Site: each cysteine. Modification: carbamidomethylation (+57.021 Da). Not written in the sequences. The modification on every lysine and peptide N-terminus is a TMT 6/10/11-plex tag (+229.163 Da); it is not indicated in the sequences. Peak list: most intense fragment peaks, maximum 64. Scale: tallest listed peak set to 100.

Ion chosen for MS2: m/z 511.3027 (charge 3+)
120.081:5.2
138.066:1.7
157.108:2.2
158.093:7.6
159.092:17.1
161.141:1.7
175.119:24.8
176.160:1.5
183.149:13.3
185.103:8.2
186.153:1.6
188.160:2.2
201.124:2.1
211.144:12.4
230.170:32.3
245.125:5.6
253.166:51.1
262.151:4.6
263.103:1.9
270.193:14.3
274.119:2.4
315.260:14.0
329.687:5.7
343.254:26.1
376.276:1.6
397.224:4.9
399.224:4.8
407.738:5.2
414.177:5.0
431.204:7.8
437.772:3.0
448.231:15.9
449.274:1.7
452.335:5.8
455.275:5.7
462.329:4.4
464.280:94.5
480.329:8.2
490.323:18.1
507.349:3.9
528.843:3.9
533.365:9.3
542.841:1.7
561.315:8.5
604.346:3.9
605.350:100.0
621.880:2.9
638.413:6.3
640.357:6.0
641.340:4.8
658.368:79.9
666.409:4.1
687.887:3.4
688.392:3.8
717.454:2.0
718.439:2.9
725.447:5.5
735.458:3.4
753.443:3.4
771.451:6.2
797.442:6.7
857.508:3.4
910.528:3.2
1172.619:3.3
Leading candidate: LFDIRPIWSR
Confidence in the match: high
Runners-up: none close
Chemical formula: C70[13C]4H115N18[15N]O16 | Precursor error: -0.7 ppm | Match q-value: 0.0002 | From protein: General transcription factor 3C polypeptide 5 (GTF3C5, Q9Y5Q8) | Position in protein: 257-266 | Measured neutral mass: 1530.886 Da
Explained peaks: 120.08 is imm(F), 157.11 is y1-H2O, 158.09 is y1-NH3, 159.09 is imm(W), 175.12 is y1, 183.15 is int(PI-CO), 211.14 is int(PI), 230.17 is intact tag, 245.13 is y2-NH3, 262.15 is y2, 263.10 is int(FD), 270.19 is int(IR), 274.12 is int(WS), 315.26 is a1, 329.69 is y5 2+, 343.25 is b1, 397.22 is y9 3+, 399.22 is y6-NH3 2+, 407.74 is y6 2+, 431.20 is y3-NH3, 437.77 is b5 2+, 448.23 is y3, 455.28 is y7-H2O 2+, 462.33 is a2, 464.28 is y7 2+, 480.33 is int(IRPI), 490.32 is b2, 542.84 is b7 2+, 561.32 is y4, 605.35 is b3, 640.36 is y5-H2O, 641.34 is y5-NH3, 658.37 is y5, 718.44 is b4, 797.44 is y6-NH3, 857.51 is b5-NH3, 910.53 is y7-NH3, 1172.62 is y9-NH3

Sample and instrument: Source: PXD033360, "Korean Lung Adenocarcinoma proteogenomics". Species sampled: Homo sapiens. Sample details: material: lung tissue; clinical group: never-smoker lung adenocarcinoma without EGFR or ALK alteration; extract: tryptic peptides, high-pH reversed-phase fraction, global proteome; fraction: 10. The digestion used trypsin. Fragment spectra were generated by HCD and measured on Q Exactive.